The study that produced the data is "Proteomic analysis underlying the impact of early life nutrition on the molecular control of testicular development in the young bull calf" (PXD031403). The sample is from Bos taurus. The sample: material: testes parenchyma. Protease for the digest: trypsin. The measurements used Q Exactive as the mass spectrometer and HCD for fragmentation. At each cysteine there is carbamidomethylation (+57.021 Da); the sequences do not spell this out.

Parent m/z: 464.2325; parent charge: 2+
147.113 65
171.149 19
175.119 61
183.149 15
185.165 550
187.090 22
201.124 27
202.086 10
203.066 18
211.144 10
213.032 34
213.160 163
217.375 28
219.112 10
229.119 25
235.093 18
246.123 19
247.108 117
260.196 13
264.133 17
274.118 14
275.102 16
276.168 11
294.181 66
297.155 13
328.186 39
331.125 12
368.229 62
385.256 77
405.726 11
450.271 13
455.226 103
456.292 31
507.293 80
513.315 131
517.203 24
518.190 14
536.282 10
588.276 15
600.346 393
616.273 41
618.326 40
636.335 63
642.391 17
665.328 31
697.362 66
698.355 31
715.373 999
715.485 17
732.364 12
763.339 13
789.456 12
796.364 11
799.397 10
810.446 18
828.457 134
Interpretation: QYEGGVFK (fairly confident)
Modified residues: none; Elemental formula: C43H62N10O13; Calculated mass: 926.4498 Da; Mass error: +0.7 ppm; Share of listed intensity explained: 15%; Backbone bonds with an ion: 6 of 7; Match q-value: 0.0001; From protein: Uridine 5'-monophosphate synthase (UMPS, P31754); Position in protein: 325-332; Protein's organism: Bos taurus; Order not shown by the fragments: G5-V6
Ion assignments: y1+ at 147.113, a2+ at 264.133, b2-H2O+ at 274.118, b2-NH3+ at 275.102, y2+ at 294.181, y4+ at 450.271, parent-H2O++ at 455.226, y5+ at 507.293, b5-H2O+ at 517.203, b5-NH3+ at 518.190, b6-H2O+ at 616.273, y6-H2O+ at 618.326, y6+ at 636.335, b7-H2O+ at 763.339, y7+ at 799.397
Looks chimeric with: VLDSGAPIR/2 at m/z 464.27, with y1+ at 175.119, b2+ at 213.160, b3+ at 328.186, y3+ at 385.256, y4+ at 456.292, y5+ at 513.315, y6+ at 600.346, y7+ at 715.373, y8+ at 828.457